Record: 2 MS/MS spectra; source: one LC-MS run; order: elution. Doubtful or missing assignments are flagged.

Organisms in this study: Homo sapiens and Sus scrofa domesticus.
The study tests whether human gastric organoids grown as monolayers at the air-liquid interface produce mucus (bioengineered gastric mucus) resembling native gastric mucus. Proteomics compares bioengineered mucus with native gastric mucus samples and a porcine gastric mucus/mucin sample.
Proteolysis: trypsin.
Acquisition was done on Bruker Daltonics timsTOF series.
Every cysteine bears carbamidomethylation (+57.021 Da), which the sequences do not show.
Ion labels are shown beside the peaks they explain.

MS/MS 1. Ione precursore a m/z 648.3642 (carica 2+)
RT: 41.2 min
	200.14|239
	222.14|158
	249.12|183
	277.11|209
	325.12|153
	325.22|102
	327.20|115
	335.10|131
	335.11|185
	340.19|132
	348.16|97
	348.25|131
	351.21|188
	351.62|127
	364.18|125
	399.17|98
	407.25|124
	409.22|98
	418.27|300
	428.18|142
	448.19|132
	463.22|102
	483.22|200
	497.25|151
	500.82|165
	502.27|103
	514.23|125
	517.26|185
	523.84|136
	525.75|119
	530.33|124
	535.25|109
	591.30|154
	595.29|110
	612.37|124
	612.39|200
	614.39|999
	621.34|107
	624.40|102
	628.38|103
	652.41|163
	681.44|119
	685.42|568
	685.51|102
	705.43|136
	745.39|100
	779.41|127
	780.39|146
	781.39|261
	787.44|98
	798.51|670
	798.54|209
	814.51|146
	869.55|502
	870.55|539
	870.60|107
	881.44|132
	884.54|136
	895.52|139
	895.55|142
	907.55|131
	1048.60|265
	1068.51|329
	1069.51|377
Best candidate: unidentified
Observed mass: 1294.714 Da

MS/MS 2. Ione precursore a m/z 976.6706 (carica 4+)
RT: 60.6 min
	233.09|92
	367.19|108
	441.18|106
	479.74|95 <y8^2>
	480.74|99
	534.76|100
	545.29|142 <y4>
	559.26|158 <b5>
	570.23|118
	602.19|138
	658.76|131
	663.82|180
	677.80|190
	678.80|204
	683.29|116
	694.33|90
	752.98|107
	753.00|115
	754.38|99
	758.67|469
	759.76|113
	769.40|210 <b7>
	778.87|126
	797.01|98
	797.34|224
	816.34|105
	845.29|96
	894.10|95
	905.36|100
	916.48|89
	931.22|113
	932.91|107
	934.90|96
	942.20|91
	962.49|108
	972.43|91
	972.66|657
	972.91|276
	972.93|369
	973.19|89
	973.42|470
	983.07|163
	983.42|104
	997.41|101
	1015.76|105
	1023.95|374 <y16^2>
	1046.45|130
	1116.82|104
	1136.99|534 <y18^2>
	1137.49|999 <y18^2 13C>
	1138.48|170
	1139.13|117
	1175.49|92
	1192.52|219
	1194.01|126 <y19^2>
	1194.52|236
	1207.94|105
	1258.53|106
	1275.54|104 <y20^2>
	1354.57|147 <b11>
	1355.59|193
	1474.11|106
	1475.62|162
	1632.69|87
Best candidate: TPSICPLFCDYYNPEGQCEWHYQPCGVPCLR [probable]
Modifications: only the fixed ones
Protein match: Mucin-5AC (MUC5AC, P98088)
Observed mass: 3902.653 Da
Order not fixed by the main ion series: T1-C5, P6-L7, F8-Y11, P14-E15, G16-Q23, P24-V27, P28-R31